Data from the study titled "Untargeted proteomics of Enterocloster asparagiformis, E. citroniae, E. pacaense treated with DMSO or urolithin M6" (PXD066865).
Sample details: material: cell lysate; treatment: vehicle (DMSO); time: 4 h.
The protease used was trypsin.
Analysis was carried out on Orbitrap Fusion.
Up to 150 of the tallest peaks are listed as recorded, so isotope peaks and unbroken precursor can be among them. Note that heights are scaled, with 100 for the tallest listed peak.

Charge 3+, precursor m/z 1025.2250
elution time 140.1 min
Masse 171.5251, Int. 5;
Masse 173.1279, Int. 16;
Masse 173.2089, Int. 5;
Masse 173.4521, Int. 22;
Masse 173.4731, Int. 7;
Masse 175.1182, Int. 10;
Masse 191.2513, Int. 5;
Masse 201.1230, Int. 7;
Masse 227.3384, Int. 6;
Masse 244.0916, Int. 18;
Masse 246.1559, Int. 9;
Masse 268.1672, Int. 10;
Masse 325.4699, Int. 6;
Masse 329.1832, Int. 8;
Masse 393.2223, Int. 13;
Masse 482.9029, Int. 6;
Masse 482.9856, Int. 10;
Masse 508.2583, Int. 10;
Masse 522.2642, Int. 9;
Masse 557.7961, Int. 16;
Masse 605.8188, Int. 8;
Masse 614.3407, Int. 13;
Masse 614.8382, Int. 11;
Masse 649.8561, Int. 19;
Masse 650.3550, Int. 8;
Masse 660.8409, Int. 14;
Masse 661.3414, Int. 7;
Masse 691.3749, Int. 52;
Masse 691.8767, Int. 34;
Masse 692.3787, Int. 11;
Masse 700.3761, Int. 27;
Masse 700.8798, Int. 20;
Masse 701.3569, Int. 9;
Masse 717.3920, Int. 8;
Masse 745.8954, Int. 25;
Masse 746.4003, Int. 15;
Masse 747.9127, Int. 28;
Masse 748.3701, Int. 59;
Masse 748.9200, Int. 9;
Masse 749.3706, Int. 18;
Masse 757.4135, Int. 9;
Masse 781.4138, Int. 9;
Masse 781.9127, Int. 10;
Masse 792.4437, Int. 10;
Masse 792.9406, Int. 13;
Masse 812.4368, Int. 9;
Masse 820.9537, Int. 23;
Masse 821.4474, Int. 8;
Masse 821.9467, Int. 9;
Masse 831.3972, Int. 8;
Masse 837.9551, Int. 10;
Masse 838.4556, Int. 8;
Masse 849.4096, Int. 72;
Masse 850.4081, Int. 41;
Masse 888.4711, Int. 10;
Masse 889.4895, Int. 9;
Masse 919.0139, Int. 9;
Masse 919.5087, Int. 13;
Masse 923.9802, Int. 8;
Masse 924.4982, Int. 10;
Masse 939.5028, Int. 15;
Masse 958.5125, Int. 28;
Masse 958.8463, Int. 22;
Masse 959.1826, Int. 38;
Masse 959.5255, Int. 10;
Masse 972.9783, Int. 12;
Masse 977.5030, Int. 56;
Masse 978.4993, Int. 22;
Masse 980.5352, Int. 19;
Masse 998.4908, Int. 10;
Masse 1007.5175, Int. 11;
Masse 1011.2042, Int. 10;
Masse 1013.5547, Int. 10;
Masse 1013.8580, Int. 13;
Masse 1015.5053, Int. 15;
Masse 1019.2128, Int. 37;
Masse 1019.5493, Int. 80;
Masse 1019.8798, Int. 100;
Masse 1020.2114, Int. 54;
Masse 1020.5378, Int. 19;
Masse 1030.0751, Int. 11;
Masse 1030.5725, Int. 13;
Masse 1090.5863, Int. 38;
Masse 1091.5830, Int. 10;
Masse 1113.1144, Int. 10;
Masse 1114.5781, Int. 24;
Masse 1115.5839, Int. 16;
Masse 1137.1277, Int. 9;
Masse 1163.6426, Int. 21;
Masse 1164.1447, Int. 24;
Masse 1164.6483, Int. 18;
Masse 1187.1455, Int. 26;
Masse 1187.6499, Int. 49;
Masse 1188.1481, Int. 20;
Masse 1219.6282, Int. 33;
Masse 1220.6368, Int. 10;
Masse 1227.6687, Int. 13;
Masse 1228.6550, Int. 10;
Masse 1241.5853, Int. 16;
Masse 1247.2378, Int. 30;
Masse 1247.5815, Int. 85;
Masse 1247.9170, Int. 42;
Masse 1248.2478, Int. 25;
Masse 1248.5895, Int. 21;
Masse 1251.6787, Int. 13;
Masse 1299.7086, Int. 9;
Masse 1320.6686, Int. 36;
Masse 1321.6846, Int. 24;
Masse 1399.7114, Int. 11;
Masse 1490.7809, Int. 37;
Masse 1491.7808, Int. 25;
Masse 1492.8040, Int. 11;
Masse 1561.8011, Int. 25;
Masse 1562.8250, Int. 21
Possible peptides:
1. SLGSNNKTNVVLATLAGLTELKTPEEFAR (confident)
PTMs: none
Calculated monoisotopic mass: 3072.6455 Da
Error: +2.5 ppm
Matched intensity: 76%
Bond coverage: 21 of 28
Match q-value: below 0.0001
Species: [Clostridium] asparagiforme
Marked peaks:
1019.8798,prec-NH3^3+ M+1
1019.5493,prec-NH3^3+
849.4096,y7
748.3701,y6
977.5030,y8
1020.2114,prec-NH3^3+ M+2
691.3749,b14-H2O^2+
1187.6499,y22^2+ M+1
850.4081,y7 M+1
959.1826,y27^3+ M+2
1090.5863,y9
1490.7809,y13
1019.2128,prec-H2O^3+
1320.6686,y11
691.8767,b14-H2O^2+ M+1
1219.6282,y10
958.5125,y27^3+
747.9127,b15-H2O^2+
700.3761,b14^2+
1187.1455,y22^2+
1561.8011,y14
1491.7808,y13 M+1
745.8954,y13^2+
1114.5781,b11
1164.1447,b23^2+ M+1
820.9537,b17^2+
978.4993,y8 M+1
958.8463,y27^3+ M+1
1163.6426,b23^2+
700.8798,b14^2+ M+1
1188.1481,y22^2+ M+2
980.5352,y18^2+
1020.5378,prec-NH3^3+ M+3
649.8561,b13^2+
749.3706,y6 M+1
1164.6483,b23^2+ M+2
557.7961,b11^2+
1115.5839,b11 M+1
173.1279,a2
1015.5053,b10
939.5028,y26^3+
746.4003,y13^2+ M+1
660.8409,y11^2+
792.9406,b16^2+ M+1
919.5087,b19-NH3^2+
1227.6687,b12
1030.5725,y19^2+ M+1
393.2223,y3
614.3407,b12^2+
614.8382,b12^2+ M+1
1030.0751,y19^2+
692.3787,b14-H2O^2+ M+2
998.4908,b10-NH3
508.2583,b10^2+
1113.1144,b22^2+
175.1182,y1
1091.5830,y9 M+1
959.5255,y27^3+ M+3
792.4437,b16^2+
837.9551,y15^2+
781.9127,y14^2+ M+1
888.4711,y16^2+
1220.6368,y10 M+1
812.4368,b17-NH3^2+
701.3569,b7
1299.7086,y24-NH3^2+
919.0139,b19-H2O^2+
522.2642,y4
246.1559,y2
781.4138,y14^2+
717.3920,y12^2+
838.4556,y15^2+ M+1
605.8188,b12-NH3^2+
650.3550,b13^2+ M+1
923.9802,y17^2+
831.3972,y7-H2O
661.3414,y11^2+ M+1
201.1230,b2